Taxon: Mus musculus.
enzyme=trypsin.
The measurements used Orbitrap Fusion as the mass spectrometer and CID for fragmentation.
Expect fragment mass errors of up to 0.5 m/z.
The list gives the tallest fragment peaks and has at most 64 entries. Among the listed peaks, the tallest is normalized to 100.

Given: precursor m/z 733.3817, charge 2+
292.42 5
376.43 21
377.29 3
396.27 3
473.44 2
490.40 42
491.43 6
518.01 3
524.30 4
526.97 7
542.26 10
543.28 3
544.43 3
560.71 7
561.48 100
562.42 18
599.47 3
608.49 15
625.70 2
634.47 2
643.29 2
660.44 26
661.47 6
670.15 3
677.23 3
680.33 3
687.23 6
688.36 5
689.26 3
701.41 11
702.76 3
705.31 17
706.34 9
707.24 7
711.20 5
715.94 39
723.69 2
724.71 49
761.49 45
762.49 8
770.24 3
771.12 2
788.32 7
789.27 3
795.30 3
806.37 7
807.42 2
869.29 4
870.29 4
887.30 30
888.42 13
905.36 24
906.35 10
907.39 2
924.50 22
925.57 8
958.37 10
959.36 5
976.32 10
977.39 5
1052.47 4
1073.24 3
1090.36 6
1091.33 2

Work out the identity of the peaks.
376.43	y1
490.40	y2
561.48	y3
660.44	y4
761.49	y5
924.50	y6
1052.47	y7
608.49	y8(2+)
542.26	b4
705.31	b5
806.37	b6
905.36	b7
976.32	b8
1090.36	b9
544.43	y3-NH3
396.27	b3-H2O
524.30	b4-H2O
687.23	b5-H2O
788.32	b6-H2O
887.30	b7-H2O
958.37	b8-H2O
724.71	parent-H2O(2+)
377.29	y1 13C
491.43	y2 13C
562.42	y3 13C
661.47	y4 13C
706.34	b5 13C
762.49	y5 13C
807.42	b6 13C
906.35	b7 13C
925.57	y6 13C
977.39	b8 13C
1091.33	b9 13C

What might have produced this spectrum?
{"YSYQYTVANK(+229.16)": "secure"}

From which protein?
Endoplasmic reticulum-Golgi intermediate compartment protein 1 (Ergic1, Q9DC16), residues 205 to 214.

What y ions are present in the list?
y1, y2, y3, y4, y5, y6, y7 and y8.

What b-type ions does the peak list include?
b4, b5, b6, b7, b8 and b9.